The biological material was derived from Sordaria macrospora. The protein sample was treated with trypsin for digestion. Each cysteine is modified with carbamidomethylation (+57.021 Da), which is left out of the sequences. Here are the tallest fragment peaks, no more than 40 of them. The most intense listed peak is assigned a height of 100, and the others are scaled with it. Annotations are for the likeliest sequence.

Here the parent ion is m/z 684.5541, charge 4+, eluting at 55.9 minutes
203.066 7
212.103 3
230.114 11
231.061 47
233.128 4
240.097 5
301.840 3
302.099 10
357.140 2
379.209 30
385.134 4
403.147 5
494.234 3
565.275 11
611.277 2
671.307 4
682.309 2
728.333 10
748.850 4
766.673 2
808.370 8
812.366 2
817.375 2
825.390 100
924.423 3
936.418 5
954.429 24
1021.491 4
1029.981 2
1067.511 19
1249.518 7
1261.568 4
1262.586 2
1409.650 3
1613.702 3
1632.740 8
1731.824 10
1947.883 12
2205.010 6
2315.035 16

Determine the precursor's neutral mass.
(m/z − 1.00728) × 4 = 2734.187 Da.

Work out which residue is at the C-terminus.
The residue is arginine (R).

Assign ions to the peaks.
379.209	y3 +GFR
494.234	y4 +D
565.275	y5 +A
728.333	y6 +Y
825.390	y7 +P
954.429	y8 +E
1067.511	y9 +L
1632.740	y14
1731.824	y15 +V
1947.883	y17 +TD
2205.010	y19 +EQ
231.061	b2 +N(deam)D
302.099	b3 +A
403.147	b4 +T
808.370	y7-NH3
936.418	y8-H2O
1029.981	y18-NH3++
2315.035	y20-H2O
385.134	b4-H2O
203.066	a2
212.103	internal TQ-H2O
230.114	internal TQ

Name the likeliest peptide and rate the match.
N(deam)DATQEQTDVHSFGHLEPYADGFR (0.95)

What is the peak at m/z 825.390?
It is y7 at m/z 825.390: the last 7 residues (PYADGFR), charge 1+.

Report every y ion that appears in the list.
y3, y4, y5, y6, y7, y8, y9, y14, y15, y17 and y19.

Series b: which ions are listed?
b2, b3 and b4.

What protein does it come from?
Catalase-peroxidase (katG, A0A8S8ZXI8), residues 536 to 559.